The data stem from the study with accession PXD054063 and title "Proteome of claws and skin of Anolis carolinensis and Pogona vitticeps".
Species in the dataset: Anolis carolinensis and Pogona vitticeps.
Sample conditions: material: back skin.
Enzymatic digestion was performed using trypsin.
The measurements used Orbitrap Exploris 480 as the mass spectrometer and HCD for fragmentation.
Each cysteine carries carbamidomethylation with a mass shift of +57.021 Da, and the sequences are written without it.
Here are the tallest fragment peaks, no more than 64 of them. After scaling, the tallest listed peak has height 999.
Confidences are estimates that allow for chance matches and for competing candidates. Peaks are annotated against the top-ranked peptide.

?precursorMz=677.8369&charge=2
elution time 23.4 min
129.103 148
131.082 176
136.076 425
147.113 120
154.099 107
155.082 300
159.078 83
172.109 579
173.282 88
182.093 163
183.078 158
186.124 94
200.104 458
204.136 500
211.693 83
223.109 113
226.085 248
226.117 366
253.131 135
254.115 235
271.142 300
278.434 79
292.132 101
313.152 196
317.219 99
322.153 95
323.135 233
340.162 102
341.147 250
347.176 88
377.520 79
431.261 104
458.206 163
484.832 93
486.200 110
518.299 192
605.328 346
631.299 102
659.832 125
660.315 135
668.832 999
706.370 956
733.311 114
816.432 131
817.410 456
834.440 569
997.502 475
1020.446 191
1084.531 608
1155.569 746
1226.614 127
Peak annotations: y1 at 147.11, y2 at 204.14, y3 at 317.22, y4 at 431.26, y5 at 518.30, y6 at 605.33, y7 at 706.37, y8 at 834.44, y9 at 997.50, y10 at 1084.53, y11 at 1155.57, y12 at 1226.61, b2 at 200.10, b3 at 271.14, y1-H2O at 129.10, y2-H2O at 186.12, y8-H2O at 816.43, y8-NH3 at 817.41, b2-H2O at 182.09, b2-NH3 at 183.08, b3-H2O at 253.13, b3-NH3 at 254.12, b4-H2O at 340.16, b4-NH3 at 341.15, b7-NH3 at 733.31, b10-H2O at 1020.45, a2 at 172.11, precursor-H2O 2+ at 668.83, int. AS-CO at 131.08, int. AS at 159.08, int. YQ at 292.13, immonium Y at 136.08
Potential peptides: {"QAASYQTSSNLGK": 0.99}
PTMs: none; Formula: C56H91N17O22; Precursor mass error: +5.0 ppm; Matched intensity: 78%; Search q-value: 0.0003; Protein: Myomesin-2 (MYOM2, A0A6J0SPQ0); Residues: 41-53; Taxon: Pogona vitticeps